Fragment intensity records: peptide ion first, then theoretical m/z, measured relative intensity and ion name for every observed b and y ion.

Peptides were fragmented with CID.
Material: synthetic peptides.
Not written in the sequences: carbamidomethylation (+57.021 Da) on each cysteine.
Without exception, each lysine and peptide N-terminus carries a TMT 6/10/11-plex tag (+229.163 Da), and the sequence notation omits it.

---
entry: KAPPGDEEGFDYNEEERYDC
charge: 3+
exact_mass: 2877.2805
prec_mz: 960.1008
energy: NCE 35
peaks:
- [294.075, 2, "y2"]
- [329.736, 8, "b2(2+)"]
- [378.263, 3, "b3(2+)"]
- [455.300, 3, "b5(2+)"]
- [457.139, 2, "y3"]
- [512.813, 60, "b6(2+)"]
- [577.335, 13, "b7(2+)"]
- [587.428, 30, "b1"]
- [613.240, 10, "y4"]
- [639.241, 2, "y9(2+)"]
- [641.856, 22, "b8(2+)"]
- [658.465, 24, "b2"]
- [670.367, 22, "b9(2+)"]
- [696.754, 2, "y10(2+)"]
- [742.282, 19, "y5"]
- [743.901, 17, "b10(2+)"]
- [755.518, 6, "b3"]
- [770.288, 25, "y11(2+)"]
- [798.799, 6, "y12(2+)"]
- [801.414, 100, "b11(2+)"]
- [852.571, 3, "b4"]
- [863.320, 10, "y13(2+)"]
- [871.325, 63, "y6"]
- [882.946, 11, "b12(2+)"]
- [909.592, 5, "b5"]
- [927.842, 37, "y14(2+)"]
- [939.967, 16, "b13(2+)"]
- [985.355, 6, "y15(2+)"]
- [1000.368, 8, "y7"]
- [1004.489, 13, "b14(2+)"]
- [1024.619, 8, "b6"]
- [1062.392, 3, "y17(2+)"]
- [1069.010, 17, "b15(2+)"]
- [1110.919, 8, "y18(2+)"]
- [1114.411, 16, "y8"]
- [1133.531, 11, "b16(2+)"]
- [1153.662, 3, "b7"]
- [1211.582, 6, "b17(2+)"]
- [1277.474, 35, "y9"]
- [1282.704, 6, "b8"]
- [1293.113, 5, "b18(2+)"]
- [1339.726, 3, "b9"]
- [1350.627, 11, "b19(2+)"]
- [1392.501, 13, "y10"]
- [1539.569, 3, "y11"]
- [1596.591, 11, "y12"]
- [1725.633, 3, "y13"]
- [1764.885, 3, "b12"]
- [1854.676, 8, "y14"]

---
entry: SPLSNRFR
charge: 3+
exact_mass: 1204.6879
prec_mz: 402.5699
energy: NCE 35
peaks:
- [175.119, 37, "y1"]
- [239.648, 4, "y3(2+)"]
- [296.669, 9, "y4(2+)"]
- [317.202, 100, "b1"]
- [322.187, 36, "y2"]
- [340.185, 11, "y5(2+)"]
- [414.255, 9, "b2"]
- [442.761, 68, "b6(2+)"]
- [445.254, 52, "y7(2+)"]
- [478.288, 6, "y3"]
- [516.295, 60, "b7(2+)"]
- [527.339, 58, "b3"]
- [592.331, 3, "y4"]
- [614.371, 14, "b4"]
- [679.363, 5, "y5"]
- [728.414, 5, "b5"]

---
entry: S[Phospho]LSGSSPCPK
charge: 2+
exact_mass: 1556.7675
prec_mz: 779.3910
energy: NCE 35
peaks:
- [376.276, 1, "y1"]
- [473.328, 3, "y2"]
- [730.412, 100, "y4"]
- [817.444, 2, "y5"]
- [961.497, 2, "y7"]
- [1048.529, 1, "y8"]